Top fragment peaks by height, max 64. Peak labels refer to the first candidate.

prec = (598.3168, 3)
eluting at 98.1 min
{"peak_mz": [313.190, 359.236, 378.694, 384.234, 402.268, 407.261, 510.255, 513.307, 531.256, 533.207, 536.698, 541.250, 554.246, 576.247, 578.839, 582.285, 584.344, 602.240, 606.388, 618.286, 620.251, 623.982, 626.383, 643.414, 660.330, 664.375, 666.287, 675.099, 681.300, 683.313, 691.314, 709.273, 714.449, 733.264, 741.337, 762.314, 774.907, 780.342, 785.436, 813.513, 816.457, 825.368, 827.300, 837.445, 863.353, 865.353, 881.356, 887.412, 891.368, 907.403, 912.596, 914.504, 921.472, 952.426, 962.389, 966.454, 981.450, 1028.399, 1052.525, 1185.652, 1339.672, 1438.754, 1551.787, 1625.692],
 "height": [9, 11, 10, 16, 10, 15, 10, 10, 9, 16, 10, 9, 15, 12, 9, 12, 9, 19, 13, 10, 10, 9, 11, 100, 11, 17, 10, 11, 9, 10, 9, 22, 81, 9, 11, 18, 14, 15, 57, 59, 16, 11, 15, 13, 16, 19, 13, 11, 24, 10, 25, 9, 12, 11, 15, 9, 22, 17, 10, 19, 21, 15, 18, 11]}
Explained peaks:
- 402.268: y4
- 407.261: y8^2
- 513.307: y5-17
- 626.383: y6-17
- 643.414: y6
- 714.449: y7
- 762.314: b8-18
- 813.513: y8
- 863.353: b9-18
- 881.356: b9
- 912.596: y9
Best hit: GGFSSTQDTVVALQALAK (90%)
Mods: none
Chemical formula: C78H129N21O27
Calculated monoisotopic mass: 1791.9367 Da
Share of listed intensity explained: 33%
Backbone bonds with an ion: 5 of 17
Protein match: Alpha-2-macroglobulin-like protein 1 (A2ML1, A8K2U0)
Location: 1233-1250
Residues whose order the peaks leave open: G1-T9, L13-Q14, A15-K18

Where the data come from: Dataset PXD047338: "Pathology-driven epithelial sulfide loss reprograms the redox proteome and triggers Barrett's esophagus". Sample from Homo sapiens. The sample: material: esophageal biopsy. Protease for the digest: trypsin. MS used: timsTOF Pro 2.